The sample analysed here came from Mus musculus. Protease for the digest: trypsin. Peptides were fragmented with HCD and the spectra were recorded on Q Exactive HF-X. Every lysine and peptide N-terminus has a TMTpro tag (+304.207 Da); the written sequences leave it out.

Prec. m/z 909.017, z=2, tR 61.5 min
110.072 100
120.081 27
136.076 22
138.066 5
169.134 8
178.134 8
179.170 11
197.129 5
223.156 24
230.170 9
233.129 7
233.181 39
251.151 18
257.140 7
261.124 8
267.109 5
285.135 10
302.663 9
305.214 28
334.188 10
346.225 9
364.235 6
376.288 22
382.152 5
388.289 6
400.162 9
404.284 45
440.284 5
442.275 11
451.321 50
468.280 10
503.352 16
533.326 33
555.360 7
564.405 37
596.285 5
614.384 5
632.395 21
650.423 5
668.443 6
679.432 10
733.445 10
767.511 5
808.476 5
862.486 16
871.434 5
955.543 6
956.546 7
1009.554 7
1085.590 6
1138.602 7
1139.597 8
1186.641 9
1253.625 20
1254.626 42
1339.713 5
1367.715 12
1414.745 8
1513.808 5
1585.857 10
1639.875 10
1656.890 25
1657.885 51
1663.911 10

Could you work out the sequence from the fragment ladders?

Precursor m/z 909.017, charge 2+, neutral mass 1816.019 Da.

y series (read from the C-terminus; start 19.018, water plus a proton):
y1 451.321: +432.303 = K(+304.21)
y2 564.405: +113.084 = L/I
y3 679.432: +115.027 = D
y4 808.476: +129.044 = E
y5 955.543: +147.067 = F
From the end of the y ladder to the whole peptide (MH+): 861.48 = a gap (residues unknown)

b ladder, read from the N-terminal end, beginning with a proton (1.007):
b1 404.284: +403.277 = V with the terminal +304.21
b2 533.326: +129.042 = E
b3 632.395: +99.069 = V
b4 733.445: +101.050 = T
b5 862.486: +129.041 = E
b6 1009.554: +147.068 = F
b7 1138.602: +129.048 = E
b8 1253.625: +115.023 = D
Difference between MH+ less water and the last b ion: 545.39 = maybe K(+304.21) + L/I; order not shown

Peptide: VEVTEFEDIK | calculated mass: 1816.012 Da. The steps do not tell L from I, so the letters chosen there are not shown by the ladders.

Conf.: 99%
Interpreted peaks:
* 120.081 = Imm-F
* 305.214 = tag ion
* 376.288 = a1
* 404.284 = b1
* 451.321 = y1
* 533.326 = b2
* 564.405 = y2
* 614.384 = b3-H2O
* 632.395 = b3
* 679.432 = y3
* 733.445 = b4
* 808.476 = y4
* 862.486 = b5
* 955.543 = y5
* 1009.554 = b6
* 1138.602 = b7
* 1139.597 = b7 isotope
* 1253.625 = b8